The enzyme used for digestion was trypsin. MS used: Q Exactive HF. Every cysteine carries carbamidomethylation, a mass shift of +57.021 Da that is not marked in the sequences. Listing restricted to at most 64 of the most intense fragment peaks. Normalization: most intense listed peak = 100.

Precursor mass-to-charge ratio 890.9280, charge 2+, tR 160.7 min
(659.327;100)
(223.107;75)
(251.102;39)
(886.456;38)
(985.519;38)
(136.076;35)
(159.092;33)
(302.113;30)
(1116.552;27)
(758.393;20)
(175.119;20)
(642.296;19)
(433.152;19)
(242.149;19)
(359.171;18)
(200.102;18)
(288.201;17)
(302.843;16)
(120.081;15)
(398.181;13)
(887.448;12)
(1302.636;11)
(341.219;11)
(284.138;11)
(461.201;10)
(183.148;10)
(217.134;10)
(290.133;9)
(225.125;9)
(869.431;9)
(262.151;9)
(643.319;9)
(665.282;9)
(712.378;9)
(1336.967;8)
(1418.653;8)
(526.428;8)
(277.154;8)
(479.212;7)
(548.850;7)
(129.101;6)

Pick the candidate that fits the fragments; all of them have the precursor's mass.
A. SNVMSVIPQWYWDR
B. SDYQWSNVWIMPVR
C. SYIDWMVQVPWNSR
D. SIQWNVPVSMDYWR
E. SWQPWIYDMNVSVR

Candidate C. Counting the matched b and y ions gives 1 for A, 1 for B, 10 for C, 1 for D and 1 for E.

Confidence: very high
Ion assignments: imm. Y (136.076), imm. W (159.092), y1 (175.119), a2 (223.107), b2 (251.102), y2 (262.151), int. YI (277.154), int. PW (284.138), int. DW (302.113), y3-NH3 (359.171), int. PWN (398.181), int. DWM (433.152), b4-H2O (461.201), b4 (479.212), y5-NH3 (642.296), y5 (659.327), y6 (758.393), y7-NH3 (869.431), y7 (886.456), y8 (985.519), y9 (1116.552), y10 (1302.636)